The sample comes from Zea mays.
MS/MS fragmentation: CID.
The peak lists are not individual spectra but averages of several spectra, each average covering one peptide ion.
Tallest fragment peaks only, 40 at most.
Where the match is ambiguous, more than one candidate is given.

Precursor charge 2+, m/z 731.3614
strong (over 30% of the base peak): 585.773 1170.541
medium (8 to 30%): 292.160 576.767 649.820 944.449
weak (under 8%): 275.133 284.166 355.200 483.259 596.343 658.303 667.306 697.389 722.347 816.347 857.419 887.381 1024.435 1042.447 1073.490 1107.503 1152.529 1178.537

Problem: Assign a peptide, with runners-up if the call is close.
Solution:
- YKPESC(cam)TLQAHK (99%)

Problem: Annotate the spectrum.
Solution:
| m/z | ion |
|---|---|
| 275.133 | b2-NH3 |
| 284.166 | y2 |
| 292.160 | b2 |
| 355.200 | y3 |
| 483.259 | y4 |
| 576.767 | y10-H2O(2+) |
| 585.773 | y10(2+) |
| 596.343 | y5 |
| 649.820 | y11(2+) |
| 658.303 | b11(2+) |
| 697.389 | y6 |
| 722.347 | precursor-H2O(2+) |
| 857.419 | y7 |
| 944.449 | y8 |
| 1073.490 | y9 |
| 1107.503 | b9 |
| 1152.529 | y10-H2O |
| 1170.541 | y10 |
| 1178.537 | b10 |